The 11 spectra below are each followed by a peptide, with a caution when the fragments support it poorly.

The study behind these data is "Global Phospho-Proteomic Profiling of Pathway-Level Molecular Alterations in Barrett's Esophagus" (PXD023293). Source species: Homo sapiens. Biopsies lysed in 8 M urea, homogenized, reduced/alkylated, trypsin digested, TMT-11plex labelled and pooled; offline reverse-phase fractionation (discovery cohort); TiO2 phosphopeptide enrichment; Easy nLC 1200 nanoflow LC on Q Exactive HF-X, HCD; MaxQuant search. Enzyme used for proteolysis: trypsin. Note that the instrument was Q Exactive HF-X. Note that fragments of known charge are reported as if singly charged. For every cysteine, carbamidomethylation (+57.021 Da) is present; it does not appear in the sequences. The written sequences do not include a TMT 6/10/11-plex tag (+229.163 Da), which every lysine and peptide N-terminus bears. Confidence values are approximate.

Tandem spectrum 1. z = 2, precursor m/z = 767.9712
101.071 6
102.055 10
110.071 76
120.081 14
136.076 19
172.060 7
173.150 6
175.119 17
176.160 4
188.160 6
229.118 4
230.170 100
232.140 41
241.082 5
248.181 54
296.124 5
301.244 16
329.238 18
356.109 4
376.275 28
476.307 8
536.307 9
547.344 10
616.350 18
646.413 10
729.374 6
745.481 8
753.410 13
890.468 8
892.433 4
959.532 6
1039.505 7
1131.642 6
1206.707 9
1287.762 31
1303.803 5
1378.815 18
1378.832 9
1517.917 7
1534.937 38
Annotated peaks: -
Candidate peptides: not identified

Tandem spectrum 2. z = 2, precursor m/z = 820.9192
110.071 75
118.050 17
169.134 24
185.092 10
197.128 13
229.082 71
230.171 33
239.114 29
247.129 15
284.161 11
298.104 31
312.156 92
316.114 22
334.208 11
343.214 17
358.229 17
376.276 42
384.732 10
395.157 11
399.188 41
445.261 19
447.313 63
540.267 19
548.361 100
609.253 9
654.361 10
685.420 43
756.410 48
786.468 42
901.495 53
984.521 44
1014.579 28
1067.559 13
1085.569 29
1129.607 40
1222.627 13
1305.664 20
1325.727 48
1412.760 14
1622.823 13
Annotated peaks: -
Candidate peptides: no peptide assigned

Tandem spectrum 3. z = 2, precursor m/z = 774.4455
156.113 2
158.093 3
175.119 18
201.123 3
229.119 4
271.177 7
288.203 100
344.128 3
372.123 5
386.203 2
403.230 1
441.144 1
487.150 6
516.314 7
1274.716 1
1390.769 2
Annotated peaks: 1274.716 [b7]
Candidate peptides:
- TWKESPSAIA [60%]

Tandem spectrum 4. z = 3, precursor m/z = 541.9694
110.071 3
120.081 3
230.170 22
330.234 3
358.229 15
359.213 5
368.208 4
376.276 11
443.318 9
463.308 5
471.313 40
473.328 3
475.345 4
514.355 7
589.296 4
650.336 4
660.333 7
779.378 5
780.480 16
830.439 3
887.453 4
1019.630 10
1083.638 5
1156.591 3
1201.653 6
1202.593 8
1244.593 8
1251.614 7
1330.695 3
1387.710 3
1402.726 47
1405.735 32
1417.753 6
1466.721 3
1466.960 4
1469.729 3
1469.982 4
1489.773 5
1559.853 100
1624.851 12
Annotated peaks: 376.276 [y1], 463.308 [y2], 589.296 [b3], 660.333 [b4], 830.439 [b6], 230.170 [tag ion]
Candidate peptides:
- ACQALGAM[+15.9949]LSK [65%]

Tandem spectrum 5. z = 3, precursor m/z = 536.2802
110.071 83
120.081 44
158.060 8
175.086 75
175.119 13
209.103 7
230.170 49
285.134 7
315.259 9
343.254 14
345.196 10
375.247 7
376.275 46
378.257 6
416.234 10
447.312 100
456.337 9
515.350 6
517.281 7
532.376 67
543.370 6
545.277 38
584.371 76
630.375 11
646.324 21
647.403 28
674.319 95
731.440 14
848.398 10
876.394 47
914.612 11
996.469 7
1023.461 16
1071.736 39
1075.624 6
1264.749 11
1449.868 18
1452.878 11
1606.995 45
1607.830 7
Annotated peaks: -
Candidate peptides: no reliable match

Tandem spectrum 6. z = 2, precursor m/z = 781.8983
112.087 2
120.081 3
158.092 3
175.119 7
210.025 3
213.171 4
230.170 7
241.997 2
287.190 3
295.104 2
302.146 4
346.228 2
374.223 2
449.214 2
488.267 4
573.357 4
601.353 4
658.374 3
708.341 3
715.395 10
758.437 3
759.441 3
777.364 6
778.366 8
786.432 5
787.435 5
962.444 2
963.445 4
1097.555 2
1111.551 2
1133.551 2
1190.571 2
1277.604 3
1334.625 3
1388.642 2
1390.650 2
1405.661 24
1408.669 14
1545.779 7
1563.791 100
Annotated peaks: 175.119 [y1], 488.267 [y4], 601.353 [y5], 658.374 [y6], 715.395 [y7], 287.190 [b1], 962.444 [b9], 158.092 [y1-NH3], 112.087 [R-NH3 immonium], 230.170 [tag ion]
Candidate peptides:
- GGSSGWSGGLAQNR [75%]

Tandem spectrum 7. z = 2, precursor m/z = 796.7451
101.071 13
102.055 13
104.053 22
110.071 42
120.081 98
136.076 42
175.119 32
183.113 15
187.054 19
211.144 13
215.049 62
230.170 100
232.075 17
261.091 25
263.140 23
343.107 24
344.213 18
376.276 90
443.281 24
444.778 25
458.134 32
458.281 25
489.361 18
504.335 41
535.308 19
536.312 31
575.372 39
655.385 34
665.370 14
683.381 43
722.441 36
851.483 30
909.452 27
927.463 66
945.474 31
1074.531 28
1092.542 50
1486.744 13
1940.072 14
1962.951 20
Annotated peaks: -
Candidate peptides: not identified

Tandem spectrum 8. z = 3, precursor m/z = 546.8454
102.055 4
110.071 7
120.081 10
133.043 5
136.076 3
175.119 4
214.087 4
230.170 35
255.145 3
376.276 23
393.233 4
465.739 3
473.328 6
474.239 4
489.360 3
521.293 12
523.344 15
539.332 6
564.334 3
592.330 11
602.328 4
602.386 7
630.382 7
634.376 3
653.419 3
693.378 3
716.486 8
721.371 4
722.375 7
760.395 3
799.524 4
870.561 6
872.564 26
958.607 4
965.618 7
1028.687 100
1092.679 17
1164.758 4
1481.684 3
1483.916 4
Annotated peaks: -
Candidate peptides: not identified

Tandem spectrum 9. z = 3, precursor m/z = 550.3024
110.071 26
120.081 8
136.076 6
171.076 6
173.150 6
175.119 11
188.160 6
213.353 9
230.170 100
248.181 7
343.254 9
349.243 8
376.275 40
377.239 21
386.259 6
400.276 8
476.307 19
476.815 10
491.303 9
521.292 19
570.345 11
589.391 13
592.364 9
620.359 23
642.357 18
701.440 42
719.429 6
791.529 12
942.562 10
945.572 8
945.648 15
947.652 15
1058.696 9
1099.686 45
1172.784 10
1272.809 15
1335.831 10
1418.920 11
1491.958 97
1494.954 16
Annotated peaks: 175.119 [y1], 942.562 [y7], 343.254 [b1], 400.276 [b2], 230.170 [tag ion]
Candidate peptides:
- LGM[+15.9949]CNREIVRR [60%]
- GFSVVADTPELQR as its M+1 isotope [5%]
Different peptides fit this precursor.

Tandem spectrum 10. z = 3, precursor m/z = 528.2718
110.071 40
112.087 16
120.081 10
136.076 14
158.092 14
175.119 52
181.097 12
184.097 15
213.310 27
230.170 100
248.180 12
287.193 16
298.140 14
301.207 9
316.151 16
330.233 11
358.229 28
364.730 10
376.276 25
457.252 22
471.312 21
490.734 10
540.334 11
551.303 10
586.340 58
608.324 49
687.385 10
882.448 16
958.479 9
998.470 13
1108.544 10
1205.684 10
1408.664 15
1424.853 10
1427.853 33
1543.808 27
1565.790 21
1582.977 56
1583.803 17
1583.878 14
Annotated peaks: -
Candidate peptides: unassigned

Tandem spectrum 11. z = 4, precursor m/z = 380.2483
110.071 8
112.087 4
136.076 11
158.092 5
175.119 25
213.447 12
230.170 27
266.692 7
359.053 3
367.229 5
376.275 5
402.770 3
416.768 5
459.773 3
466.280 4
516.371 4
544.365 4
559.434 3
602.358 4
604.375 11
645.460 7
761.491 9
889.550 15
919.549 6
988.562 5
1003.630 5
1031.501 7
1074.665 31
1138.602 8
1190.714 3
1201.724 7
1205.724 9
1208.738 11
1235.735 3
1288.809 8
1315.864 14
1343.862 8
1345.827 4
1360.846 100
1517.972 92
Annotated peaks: 175.119 [y1], 266.692 [y2^2], 466.280 [y7^2], 761.491 [b3], 416.768 [b4^2], 889.550 [b5], 1343.862 [b7], 158.092 [y1-NH3], 559.434 [a1], 1315.864 [a7], 1517.972 [parent], 112.087 [R-NH3 immonium], 230.170 [tag ion]
Candidate peptides:
- KSSAGPKR [90%]
Calculated monoisotopic mass: 1516.9658 Da
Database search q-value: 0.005
Protein: Apoptosis inhibitor 5 (API5, Q9BZZ5)
Order not shown by the fragments: none